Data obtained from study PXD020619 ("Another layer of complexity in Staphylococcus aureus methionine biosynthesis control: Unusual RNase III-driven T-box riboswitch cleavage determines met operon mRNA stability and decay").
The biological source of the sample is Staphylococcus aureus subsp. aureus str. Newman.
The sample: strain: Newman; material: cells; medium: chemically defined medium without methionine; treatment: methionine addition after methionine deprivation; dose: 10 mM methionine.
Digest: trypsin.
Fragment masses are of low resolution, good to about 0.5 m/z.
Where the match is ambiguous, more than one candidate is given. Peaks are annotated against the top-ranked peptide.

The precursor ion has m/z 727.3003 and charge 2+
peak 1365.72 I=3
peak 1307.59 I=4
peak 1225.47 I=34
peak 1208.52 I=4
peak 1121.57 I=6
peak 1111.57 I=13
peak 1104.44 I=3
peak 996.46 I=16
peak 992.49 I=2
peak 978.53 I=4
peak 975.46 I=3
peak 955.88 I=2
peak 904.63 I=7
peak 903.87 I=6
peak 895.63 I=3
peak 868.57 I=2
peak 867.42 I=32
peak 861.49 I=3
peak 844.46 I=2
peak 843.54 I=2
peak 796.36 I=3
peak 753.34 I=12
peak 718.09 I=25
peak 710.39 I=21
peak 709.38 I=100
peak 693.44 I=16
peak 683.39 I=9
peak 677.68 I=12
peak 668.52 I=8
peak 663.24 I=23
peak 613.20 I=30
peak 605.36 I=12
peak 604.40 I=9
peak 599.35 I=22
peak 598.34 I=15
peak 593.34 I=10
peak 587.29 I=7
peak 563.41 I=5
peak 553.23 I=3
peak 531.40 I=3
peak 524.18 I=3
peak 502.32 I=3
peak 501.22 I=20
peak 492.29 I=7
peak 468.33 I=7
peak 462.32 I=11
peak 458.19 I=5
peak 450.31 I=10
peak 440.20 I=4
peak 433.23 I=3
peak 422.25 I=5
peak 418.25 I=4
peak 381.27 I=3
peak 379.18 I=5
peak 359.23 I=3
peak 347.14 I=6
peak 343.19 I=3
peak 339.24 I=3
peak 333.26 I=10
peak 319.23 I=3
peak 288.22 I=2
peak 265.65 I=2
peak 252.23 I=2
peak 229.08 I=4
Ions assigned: y3 (333.26); y4 (462.32); y5 (593.34); y6 (753.34); y7 (867.42); y8 (996.46); y9 (1111.57); y10 (1225.47); y10 2+ (613.20); y11 2+ (677.68); b2 (229.08); b3 (343.19); b4 (458.19); b5 (587.29); b7 (861.49); b8 (992.49); b9 (1121.57); b11 (1307.59); y8-H2O (978.53); y10-H2O 2+ (604.40); b4-H2O (440.20); b6-H2O (683.39); b7-NH3 (844.46); b8-NH3 (975.46); b9-NH3 (1104.44); y7 isotope (868.57)
Candidate: VENDENC(cam)MESVK 0.99
PTMs: carbamidomethylation on C7 | Elemental formula: C56H92N16O25S2 | Precursor mass error: -0.0 ppm | Matched intensity: 40% | From protein: Oxidoreductase (NWMN_1678, A0A0H3KH77) | Protein positions: 22-33 | Protein's organism: Staphylococcus aureus | Order taken from the database: S10-V11